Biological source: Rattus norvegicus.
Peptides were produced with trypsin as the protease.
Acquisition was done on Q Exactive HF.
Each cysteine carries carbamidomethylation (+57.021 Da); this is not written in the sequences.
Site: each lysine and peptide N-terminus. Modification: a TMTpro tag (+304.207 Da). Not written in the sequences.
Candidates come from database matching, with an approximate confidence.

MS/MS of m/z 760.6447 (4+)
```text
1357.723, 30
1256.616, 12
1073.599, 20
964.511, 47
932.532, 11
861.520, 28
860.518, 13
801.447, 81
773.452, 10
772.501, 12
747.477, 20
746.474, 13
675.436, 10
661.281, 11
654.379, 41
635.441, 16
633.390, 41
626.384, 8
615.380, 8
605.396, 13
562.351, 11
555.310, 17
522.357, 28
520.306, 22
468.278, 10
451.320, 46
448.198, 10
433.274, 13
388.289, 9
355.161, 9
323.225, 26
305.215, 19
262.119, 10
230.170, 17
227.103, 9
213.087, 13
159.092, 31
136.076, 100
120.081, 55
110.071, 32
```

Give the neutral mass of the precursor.
The value is 3038.550 Da, the product of (m/z − 1.00728) and 4.

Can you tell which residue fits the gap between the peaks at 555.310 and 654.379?
The gap is 99.069, which matches valine (V), residue mass 99.068.

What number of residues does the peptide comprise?
20 residues long.

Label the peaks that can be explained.
451.320 = y1; 522.357 = y2; 635.441 = y3; 772.501 = y4; 932.532 = y5; 1357.723 = y9; 468.278 = b1; 555.310 = b2; 654.379 = b3; 801.447 = b4; 964.511 = b5; 1256.616 = b7; 626.384 = a3; 773.452 = a4; 227.103 = int PE; 355.161 = int PEQ; 110.071 = H immonium; 120.081 = F immonium; 136.076 = Y immonium; 305.215 = intact tag

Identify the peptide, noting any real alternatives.
YSVFYYEIQNAPEQACHLAK
How sure: 0.99

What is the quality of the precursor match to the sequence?
The calculated value is m/z 760.6437, and the resulting error is +1.3 ppm.

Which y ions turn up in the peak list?
y1, y2, y3, y4, y5 and y9.

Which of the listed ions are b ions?
b1, b2, b3, b4, b5 and b7.